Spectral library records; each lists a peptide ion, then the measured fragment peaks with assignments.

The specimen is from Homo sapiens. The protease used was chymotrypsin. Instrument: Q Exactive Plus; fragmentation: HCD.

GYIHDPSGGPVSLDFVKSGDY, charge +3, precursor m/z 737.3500
101.071 (10)
110.071 (15) Imm-H
115.087 (13)
120.081 (26) Imm-F
129.102 (58)
136.075 (51) Imm-Y
165.054 (18)
169.133 (43) internal PV-CO
173.128 (33) internal SL-CO
182.081 (46) y_1
185.164 (23)
197.128 (10) internal PV
201.123 (20) internal SL
213.159 (29)
228.135 (12)
228.170 (16) internal VK
235.107 (8) internal DF-CO
253.093 (16) internal HD
263.102 (18) internal DF
266.149 (15)
284.197 (10)
295.164 (20)
297.107 (9) y_2
316.149 (21) internal SLD
362.170 (11) internal DFV
388.182 (14) internal KSGD
442.697 (14) b_9²⁺
448.754 (10)
463.217 (9) internal SLDF
471.234 (10) b_4
482.218 (17) b_10-H2O²⁺
491.223 (38) b_10²⁺
526.759 (24)
540.748 (11)
551.228 (9)
562.284 (9)
569.255 (84) y_5
575.269 (17) b_12-H2O²⁺
584.273 (17) b_12²⁺
586.261 (45) b_5
634.320 (9)
668.322 (40) y_6
749.343 (14)
815.391 (44) y_7
827.362 (12) b_8
884.387 (100) b_9
896.506 (11)
930.419 (72) y_8
938.424 (9)
951.564 (11)
952.569 (18)
953.401 (8)
967.541 (12)
1043.502 (18) y_9
1050.635 (13)
1051.632 (34)
1080.498 (22)
1130.534 (34) y_10
1149.532 (19) b_12-H2O
1167.546 (9) b_12
1178.690 (13)
1179.690 (48)
1190.659 (10)
1261.693 (9)
Certainty: 99%

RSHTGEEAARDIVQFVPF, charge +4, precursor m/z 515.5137
101.071 (13) Imm-Q
103.054 (3)
104.053 (3)
110.072 (2) Imm-H
120.081 (73) Imm-F
129.102 (4)
132.102 (2)
133.086 (5)
136.076 (2)
153.055 (2)
166.086 (5) y_1
177.112 (2)
188.070 (3)
201.123 (1)
205.097 (2)
210.024 (3)
217.134 (2)
219.150 (2)
239.149 (2)
242.197 (2)
263.115 (1)
263.139 (100) y_2
270.192 (6)
283.176 (1)
305.044 (2)
334.660 (2) b_6²⁺
381.198 (2) b_3
394.216 (4)
399.179 (3) b_7²⁺
404.189 (4) b_11³⁺
432.553 (1)
441.884 (8) b_12³⁺
474.908 (4) b_13³⁺
479.246 (1)
480.582 (3)
508.594 (1)
511.590 (1)
512.260 (1)
517.594 (9) b_14³⁺
518.255 (4)
523.274 (1)
548.270 (2) b_10²⁺
556.785 (1)
557.277 (1)
570.321 (2)
597.266 (4) b_11-NH3²⁺
605.781 (15) b_11²⁺
662.323 (18) b_12²⁺
697.859 (6)
703.351 (2) b_13-NH3²⁺
711.857 (45) b_13²⁺
720.374 (5)
747.350 (2)
753.885 (1)
754.402 (2)
761.888 (12)
766.885 (2) b_14-H2O²⁺
767.375 (4) b_14-NH3²⁺
775.886 (76) b_14²⁺
787.418 (1)
826.912 (4)
835.422 (34)
840.908 (2) b_15-NH3²⁺
849.419 (28) b_15²⁺
Certainty: 99%

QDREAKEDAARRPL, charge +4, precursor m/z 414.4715
101.071 (6) a_1
102.056 (11) Imm-E
103.055 (4)
110.072 (31)
120.081 (56)
129.066 (6)
129.103 (59)
130.050 (3)
136.076 (5)
156.077 (5)
175.119 (3)
229.155 (6) y_2
233.165 (6)
270.138 (6)
285.678 (8)
342.219 (37) y_6²⁺
344.976 (4)
353.701 (15) y_12⁴⁺
353.950 (6) y_12⁴⁺ isotope
376.217 (15) y_10³⁺
378.452 (4)
381.699 (10)
381.945 (29)
382.194 (9)
383.167 (5) b_3-NH3
386.198 (4)
395.453 (5)
399.734 (16) y_7²⁺
405.714 (15)
405.962 (6)
407.715 (8)
409.461 (5)
409.969 (40) parent-H2O⁴⁺
410.217 (100) parent-NH3⁴⁺
410.466 (49) parent-NH3⁴⁺ isotope
442.277 (4)
455.247 (5) y_8-H2O²⁺
464.255 (51) y_8²⁺
471.266 (10) y_12³⁺
471.757 (3)
471.919 (5)
477.601 (4)
478.211 (6) b_8-NH3²⁺
484.216 (8)
500.748 (5)
501.245 (6)
503.594 (4)
504.264 (5)
508.926 (10)
509.607 (16) y_13³⁺
512.210 (16) b_4-NH3
518.606 (5)
524.274 (5)
528.300 (14) y_9²⁺
540.942 (7)
546.300 (4)
546.617 (29)
555.251 (9)
557.295 (11)
563.819 (4) y_10²⁺
565.237 (4)
583.247 (12) b_5-NH3
595.366 (4) y_5-NH3
600.278 (5) b_5
Certainty: 99%

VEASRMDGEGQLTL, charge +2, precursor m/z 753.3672
101.071 (10) Imm-Q
102.055 (8) Imm-E
110.072 (8)
120.081 (13)
128.946 (5)
129.102 (18)
132.102 (15) y_1
136.076 (8)
186.087 (20) internal GQ
187.071 (6) internal GE
187.144 (20)
197.128 (5)
201.123 (40) a_2
210.025 (8)
215.139 (45) y_2-H2O
229.118 (54) b_2
233.149 (83) y_2
299.171 (7) internal GQL
300.156 (9) b_3
328.223 (11) y_3-H2O
346.233 (7) y_3
365.183 (5)
400.218 (5) internal GQLT
488.214 (13) b_9²⁺
516.233 (6)
516.726 (8) b_10²⁺
525.237 (38)
531.219 (7)
543.289 (9) b_5
564.753 (5)
565.253 (7)
566.757 (5)
571.747 (7) b_11-H2O²⁺
572.247 (10) b_11-H2O²⁺ isotope
580.754 (31) b_11²⁺
614.290 (7)
614.790 (10)
623.290 (6)
637.293 (15) b_12²⁺
674.328 (8) b_6
678.812 (7) b_13-H2O²⁺
679.307 (8) b_13-NH3²⁺
687.818 (12) b_13²⁺
735.849 (7)
744.364 (14) parent-H2O²⁺
747.305 (5)
789.354 (27) b_7
821.348 (8)
846.377 (10) b_8
932.389 (20)
933.376 (8)
947.421 (5) a_9
975.417 (41) b_9
1032.440 (25) b_10
1045.463 (6)
1049.458 (6)
1061.422 (10)
1132.494 (11)
1142.481 (5) b_11-H2O
1160.498 (100) b_11
1245.590 (30) a_12
1273.582 (49) b_12
1277.598 (9)
1278.580 (6)
Certainty: 99%